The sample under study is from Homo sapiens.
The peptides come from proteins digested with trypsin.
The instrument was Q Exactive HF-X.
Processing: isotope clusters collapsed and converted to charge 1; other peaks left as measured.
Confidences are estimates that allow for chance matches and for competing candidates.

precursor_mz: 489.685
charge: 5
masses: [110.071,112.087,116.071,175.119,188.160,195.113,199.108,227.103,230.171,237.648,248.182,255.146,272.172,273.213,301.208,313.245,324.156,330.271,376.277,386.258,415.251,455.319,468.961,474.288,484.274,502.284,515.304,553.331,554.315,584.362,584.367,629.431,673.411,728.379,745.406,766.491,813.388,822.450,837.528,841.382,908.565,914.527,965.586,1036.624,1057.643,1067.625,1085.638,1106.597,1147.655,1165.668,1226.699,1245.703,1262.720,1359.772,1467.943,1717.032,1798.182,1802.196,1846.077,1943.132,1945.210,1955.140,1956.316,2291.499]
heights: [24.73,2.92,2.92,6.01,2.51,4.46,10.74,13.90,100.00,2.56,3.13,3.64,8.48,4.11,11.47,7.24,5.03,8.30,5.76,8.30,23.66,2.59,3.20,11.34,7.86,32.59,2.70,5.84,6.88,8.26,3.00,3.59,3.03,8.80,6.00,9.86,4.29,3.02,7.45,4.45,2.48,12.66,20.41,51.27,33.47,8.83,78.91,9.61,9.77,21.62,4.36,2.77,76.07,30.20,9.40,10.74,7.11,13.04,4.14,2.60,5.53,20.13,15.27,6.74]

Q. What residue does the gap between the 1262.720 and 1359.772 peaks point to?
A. The residue mass of proline (P) is 97.053, which matches the gap of 97.052.

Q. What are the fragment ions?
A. 175.119 y1 +R, 272.172 y2 +P, 629.431 y3 +K[TMT6plex], 766.491 y4 +H, 837.528 y5 +A, 908.565 y6 +A, 965.586 y7 +G, 1036.624 y8 +A, 1165.668 y9 +E, 1262.720 y10 +P, 1359.772 y11 +P, 1717.032 y12 +K[TMT6plex], 1846.077 y13 +E, 1943.132 y14 +P, 301.208 b1 +[TMT6plex]-A, 415.251 b2 +N, 502.284 b3 +S, 728.379 b5 +PE, 1085.638 b6 +K[TMT6plex], 255.146 y2-17, 1147.655 y9-18, 1245.703 y10-17, 914.527 y13-18^2, 484.274 b3-18, 1067.625 b6-18, 273.213 a1, 474.288 a3, 1057.643 a6, 195.113 internal PP, 199.108 internal PE-28, 227.103 internal PE, 324.156 internal PPE, 455.319 internal K[TMT6plex]P, 584.362 internal PEK[TMT6plex], 110.071 imm(H), 112.087 imm(R-17), 230.171 intact tag

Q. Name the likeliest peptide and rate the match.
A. [TMT6plex]-ANSPEK[TMT6plex]PPEAGAAHK[TMT6plex]PR
Reliability: near certain, 99%

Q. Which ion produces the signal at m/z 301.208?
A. The peak at m/z 301.208 is assigned to b1, which represents the first residue (A), charge 1+.